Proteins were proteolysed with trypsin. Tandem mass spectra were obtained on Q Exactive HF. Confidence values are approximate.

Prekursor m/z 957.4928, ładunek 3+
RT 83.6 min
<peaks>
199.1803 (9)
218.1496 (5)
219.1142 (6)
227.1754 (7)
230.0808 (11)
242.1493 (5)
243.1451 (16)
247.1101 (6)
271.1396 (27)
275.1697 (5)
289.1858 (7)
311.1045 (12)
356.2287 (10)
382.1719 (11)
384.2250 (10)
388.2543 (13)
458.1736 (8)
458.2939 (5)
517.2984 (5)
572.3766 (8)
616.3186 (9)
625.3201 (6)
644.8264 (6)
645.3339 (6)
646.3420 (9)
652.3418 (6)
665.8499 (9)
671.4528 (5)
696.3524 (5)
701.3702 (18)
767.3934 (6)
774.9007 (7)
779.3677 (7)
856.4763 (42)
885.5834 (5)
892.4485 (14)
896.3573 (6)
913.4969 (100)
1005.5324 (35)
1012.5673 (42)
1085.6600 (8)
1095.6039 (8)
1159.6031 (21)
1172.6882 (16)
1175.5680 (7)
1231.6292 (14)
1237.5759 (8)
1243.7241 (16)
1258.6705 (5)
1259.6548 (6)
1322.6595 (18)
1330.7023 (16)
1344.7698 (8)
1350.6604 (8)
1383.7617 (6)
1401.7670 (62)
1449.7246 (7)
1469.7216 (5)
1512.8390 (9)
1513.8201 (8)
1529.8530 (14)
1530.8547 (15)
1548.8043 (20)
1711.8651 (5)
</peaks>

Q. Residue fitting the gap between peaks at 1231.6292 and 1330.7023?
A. A gap of 99.0731 fits valine (V), residue mass 99.0684.

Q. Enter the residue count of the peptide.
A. 26 residues long.

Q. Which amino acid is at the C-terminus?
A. It is lysine (K).

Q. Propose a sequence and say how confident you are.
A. ILNGELDHLPEVAFYM(ox)VGPIEEVAAK - 99%

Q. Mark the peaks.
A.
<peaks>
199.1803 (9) [a2]
218.1496 (5) [y2]
219.1142 (6) [int AF]
227.1754 (7) [b2]
230.0808 (11) [?]
242.1493 (5) [int VAA]
243.1451 (16) [?]
247.1101 (6) [int M(ox)V]
271.1396 (27) [?]
275.1697 (5) [?]
289.1858 (7) [y3]
311.1045 (12) [int YM(ox)]
356.2287 (10) [?]
382.1719 (11) [?]
384.2250 (10) [?]
388.2543 (13) [y4]
458.1736 (8) [int FYM(ox)]
458.2939 (5) [?]
517.2984 (5) [y5]
572.3766 (8) [?]
616.3186 (9) [b11(2+)]
625.3201 (6) [?]
644.8264 (6) [?]
645.3339 (6) [?]
646.3420 (9) [y6]
652.3418 (6) [?]
665.8499 (9) [b12(2+)]
671.4528 (5) [?]
696.3524 (5) [?]
701.3702 (18) [b13(2+)]
767.3934 (6) [?]
774.9007 (7) [b14(2+)]
779.3677 (7) [?]
856.4763 (42) [y8]
885.5834 (5) [?]
892.4485 (14) [b8]
896.3573 (6) [?]
913.4969 (100) [y9]
1005.5324 (35) [b9]
1012.5673 (42) [y10]
1085.6600 (8) [?]
1095.6039 (8) [y11-64]
1159.6031 (21) [y11]
1172.6882 (16) [?]
1175.5680 (7) [?]
1231.6292 (14) [b11]
1237.5759 (8) [?]
1243.7241 (16) [?]
1258.6705 (5) [y12-64]
1259.6548 (6) [?]
1322.6595 (18) [y12]
1330.7023 (16) [b12]
1344.7698 (8) [?]
1350.6604 (8) [?]
1383.7617 (6) [?]
1401.7670 (62) [?]
1449.7246 (7) [?]
1469.7216 (5) [y13]
1512.8390 (9) [?]
1513.8201 (8) [?]
1529.8530 (14) [?]
1530.8547 (15) [?]
1548.8043 (20) [b14]
1711.8651 (5) [b15]
</peaks>

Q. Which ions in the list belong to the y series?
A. y2, y3, y4, y5, y6, y8, y9, y10, y11, y12 and y13.

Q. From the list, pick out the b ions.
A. b2, b8, b9, b11, b12, b13, b14 and b15.

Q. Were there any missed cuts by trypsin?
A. Count: 0.

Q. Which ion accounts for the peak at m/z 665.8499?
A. Peak m/z 665.8499 -> b12(2+): the first 12 residues (ILNGELDHLPEV), charge 2+.